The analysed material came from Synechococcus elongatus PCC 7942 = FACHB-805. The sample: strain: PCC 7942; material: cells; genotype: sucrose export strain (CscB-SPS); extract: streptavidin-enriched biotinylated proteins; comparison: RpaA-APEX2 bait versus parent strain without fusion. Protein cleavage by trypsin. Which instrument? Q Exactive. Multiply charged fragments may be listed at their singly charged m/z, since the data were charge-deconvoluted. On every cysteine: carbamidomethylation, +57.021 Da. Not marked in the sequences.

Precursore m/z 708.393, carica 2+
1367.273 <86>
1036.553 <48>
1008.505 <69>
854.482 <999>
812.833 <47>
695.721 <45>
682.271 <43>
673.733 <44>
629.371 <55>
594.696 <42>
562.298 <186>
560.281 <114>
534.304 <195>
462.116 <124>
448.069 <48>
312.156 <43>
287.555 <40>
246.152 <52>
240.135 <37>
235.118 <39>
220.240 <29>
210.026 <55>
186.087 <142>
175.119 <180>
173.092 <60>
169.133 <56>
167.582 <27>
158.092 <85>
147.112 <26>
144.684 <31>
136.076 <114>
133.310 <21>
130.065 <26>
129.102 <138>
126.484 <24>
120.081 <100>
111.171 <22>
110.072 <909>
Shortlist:
1) (-17.03)-QVTLHPQGAVAVGR (0.90)
Elemental formula: C62H102N20O18
Calculated monoisotopic mass: 1414.7681 Da
Share of listed intensity explained: 64%
Backbone bonds with an ion: 4 of 13
Observed mass: 1414.771 Da
Residues the ladder does not order: Q1-T3, L4-H5, P6-Q7, G8-G13
Ion assignments: [(110.072, "H immonium"), (158.092, "y1-NH3"), (175.119, "y1"), (186.087, "internal QG"), (235.118, "internal HP"), (312.156, "b3"), (534.304, "a5"), (562.298, "b5"), (629.371, "y7"), (854.482, "y9")]